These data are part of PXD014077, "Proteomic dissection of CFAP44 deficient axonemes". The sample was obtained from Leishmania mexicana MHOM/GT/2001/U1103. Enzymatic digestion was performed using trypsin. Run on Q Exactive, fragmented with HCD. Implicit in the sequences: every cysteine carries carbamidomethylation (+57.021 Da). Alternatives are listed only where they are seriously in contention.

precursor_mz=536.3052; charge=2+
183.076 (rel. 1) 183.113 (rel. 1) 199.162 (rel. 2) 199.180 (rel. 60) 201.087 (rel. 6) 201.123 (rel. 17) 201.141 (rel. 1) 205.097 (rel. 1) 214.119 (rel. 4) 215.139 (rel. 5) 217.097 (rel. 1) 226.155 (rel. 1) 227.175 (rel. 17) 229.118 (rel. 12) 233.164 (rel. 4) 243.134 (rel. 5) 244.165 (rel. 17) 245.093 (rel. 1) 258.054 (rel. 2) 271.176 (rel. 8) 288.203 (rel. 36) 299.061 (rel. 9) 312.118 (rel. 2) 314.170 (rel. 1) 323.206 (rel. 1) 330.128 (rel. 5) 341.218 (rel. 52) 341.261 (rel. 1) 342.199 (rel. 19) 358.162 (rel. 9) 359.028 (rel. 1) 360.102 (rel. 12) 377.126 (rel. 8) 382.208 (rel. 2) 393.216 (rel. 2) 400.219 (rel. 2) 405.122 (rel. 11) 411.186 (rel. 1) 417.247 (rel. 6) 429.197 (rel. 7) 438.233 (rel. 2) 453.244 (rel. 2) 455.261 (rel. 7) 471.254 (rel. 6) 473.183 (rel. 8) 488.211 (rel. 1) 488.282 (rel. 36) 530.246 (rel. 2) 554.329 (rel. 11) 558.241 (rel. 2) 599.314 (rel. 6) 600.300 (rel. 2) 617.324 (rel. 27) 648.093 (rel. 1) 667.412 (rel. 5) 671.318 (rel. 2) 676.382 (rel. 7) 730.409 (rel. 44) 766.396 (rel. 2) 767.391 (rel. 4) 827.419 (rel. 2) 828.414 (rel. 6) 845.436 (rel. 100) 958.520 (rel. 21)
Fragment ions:
y2: 288.203
y3: 417.247
y4: 488.282
y5: 617.324
y6: 730.409
y7: 845.436
y8: 958.520
b2: 227.175
b3: 342.199
y2-NH3: 271.176
y3-NH3: 400.219
y4-NH3: 471.254
y5-H2O: 599.314
y5-NH3: 600.300
y7-H2O: 827.419
y7-NH3: 828.414
b7-H2O: 766.396
a2: 199.180
int(EA-H2O): 183.076
int(EA): 201.087
int(LD-CO): 201.123
int(LE-CO): 215.139
int(LD): 229.118
int(LE): 243.134
int(EAE-H2O): 312.118
int(LEA): 314.170
int(EAE): 330.128
int(DLE): 358.162
int(DLEA): 429.197
Best match: LLDLEAELR
Match confidence: medium
Next best: ILDLEAELR, very low
The sequence fits with Ile and with Leu.